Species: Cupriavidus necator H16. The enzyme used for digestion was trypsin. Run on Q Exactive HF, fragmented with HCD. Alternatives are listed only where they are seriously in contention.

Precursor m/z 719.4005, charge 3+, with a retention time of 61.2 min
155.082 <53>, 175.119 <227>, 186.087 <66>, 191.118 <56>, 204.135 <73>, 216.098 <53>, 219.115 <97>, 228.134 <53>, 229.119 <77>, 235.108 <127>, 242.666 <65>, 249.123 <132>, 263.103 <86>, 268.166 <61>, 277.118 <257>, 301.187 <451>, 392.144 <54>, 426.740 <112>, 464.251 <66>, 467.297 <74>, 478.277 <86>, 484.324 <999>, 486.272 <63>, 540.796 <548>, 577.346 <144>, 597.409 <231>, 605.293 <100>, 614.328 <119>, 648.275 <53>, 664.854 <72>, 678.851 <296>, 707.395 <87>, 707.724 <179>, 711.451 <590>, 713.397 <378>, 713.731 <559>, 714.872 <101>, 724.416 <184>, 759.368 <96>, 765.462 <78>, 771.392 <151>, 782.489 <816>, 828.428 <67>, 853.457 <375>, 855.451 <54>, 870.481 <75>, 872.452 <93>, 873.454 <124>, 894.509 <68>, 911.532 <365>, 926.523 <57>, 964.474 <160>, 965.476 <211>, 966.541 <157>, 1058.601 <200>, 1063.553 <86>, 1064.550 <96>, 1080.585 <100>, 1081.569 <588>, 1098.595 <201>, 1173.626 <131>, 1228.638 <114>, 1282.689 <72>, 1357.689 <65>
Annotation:
175.119  y1 +R
484.324  y4 +PIV
242.666  y4 2+
597.409  y5 +L
711.451  y6 +N
782.489  y7 +A
911.532  y8 +E
1058.601  y9 +F
1173.626  y10 +D
870.481  b7
1098.595  b9 +LD
467.297  y4-NH3
765.462  y7-NH3
894.509  y8-NH3
478.277  b4-NH3
577.346  b5-NH3
724.416  b6-NH3
853.457  b7-NH3
426.740  b7-H2O 2+
966.541  b8-NH3
1080.585  b9-H2O
1081.569  b9-NH3
540.796  b9-H2O 2+
1228.638  b10-NH3
614.328  b10-H2O 2+
1357.689  b11-NH3
678.851  b11-H2O 2+
771.392  b13-H2O 2+
828.428  b14-NH3 2+
713.397  precursor-H2O 3+
713.731  precursor-NH3 3+
186.087  int AN
228.134  int NL
229.119  int LD
235.108  int DF-CO
263.103  int DF
392.144  int DFE
Sequence: QPLRVFELDFEANLPIVR - near certain, 99%
Mods: none | Monoisotopic mass: 2155.1790 Da | Intensity explained: 74% | Bonds covered: 9 of 17 | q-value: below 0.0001 | Observed mass: 2155.180 Da
Probable co-eluting peptide: FETNIPGIFAVGDINTYPGK, 3+, precursor 718.37. Ions: y2 204.135, b2 277.118, y3 301.187, y4 464.251, b5 605.293, b7 759.368, b8 872.452, y9 964.474